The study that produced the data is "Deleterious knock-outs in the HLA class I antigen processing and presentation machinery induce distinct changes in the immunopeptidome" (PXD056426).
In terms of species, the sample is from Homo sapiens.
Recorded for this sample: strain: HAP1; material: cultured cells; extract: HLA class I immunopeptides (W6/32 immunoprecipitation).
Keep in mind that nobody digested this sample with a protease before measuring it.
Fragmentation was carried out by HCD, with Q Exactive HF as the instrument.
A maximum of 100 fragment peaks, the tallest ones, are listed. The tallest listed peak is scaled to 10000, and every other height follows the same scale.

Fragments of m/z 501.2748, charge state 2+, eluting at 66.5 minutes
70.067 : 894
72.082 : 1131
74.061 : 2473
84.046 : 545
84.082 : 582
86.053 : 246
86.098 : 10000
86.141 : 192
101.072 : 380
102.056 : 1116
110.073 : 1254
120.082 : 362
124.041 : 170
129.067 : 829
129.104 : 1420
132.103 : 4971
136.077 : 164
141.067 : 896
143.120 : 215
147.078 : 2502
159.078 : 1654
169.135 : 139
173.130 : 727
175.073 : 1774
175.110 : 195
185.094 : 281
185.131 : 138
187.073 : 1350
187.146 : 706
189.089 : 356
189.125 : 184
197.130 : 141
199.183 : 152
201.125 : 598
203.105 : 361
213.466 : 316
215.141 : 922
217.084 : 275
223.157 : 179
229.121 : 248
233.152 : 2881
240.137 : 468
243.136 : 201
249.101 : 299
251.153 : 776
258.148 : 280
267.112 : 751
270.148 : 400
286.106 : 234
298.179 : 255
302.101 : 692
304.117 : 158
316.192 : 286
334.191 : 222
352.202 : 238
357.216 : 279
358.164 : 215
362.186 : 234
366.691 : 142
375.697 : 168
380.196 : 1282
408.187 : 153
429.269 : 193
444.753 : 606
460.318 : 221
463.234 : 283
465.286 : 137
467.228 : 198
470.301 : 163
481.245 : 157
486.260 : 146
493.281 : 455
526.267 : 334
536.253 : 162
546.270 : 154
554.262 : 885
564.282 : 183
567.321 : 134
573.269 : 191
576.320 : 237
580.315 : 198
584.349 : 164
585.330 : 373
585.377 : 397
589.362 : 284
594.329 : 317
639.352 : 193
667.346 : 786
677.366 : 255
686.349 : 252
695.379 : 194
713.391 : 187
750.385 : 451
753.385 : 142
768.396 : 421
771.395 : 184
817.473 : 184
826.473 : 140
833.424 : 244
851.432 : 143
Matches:
- QLPSLM(+15.99)PSL: 60%
- GAAASPATAATL: 15%
The evidence is split between these peptides.
Neutral mass: 1000.535 Da
Peak assignments, taking the likeliest candidate:
- 70.067: immonium P
- 84.046: immonium Q-NH3
- 86.098: immonium L/I
- 101.072: a1
- 132.103: y1
- 201.125: y2-H2O
- 298.179: y3-H2O
- 316.192: y3
- 463.234: y4
- 576.320: y5
- 686.349: b6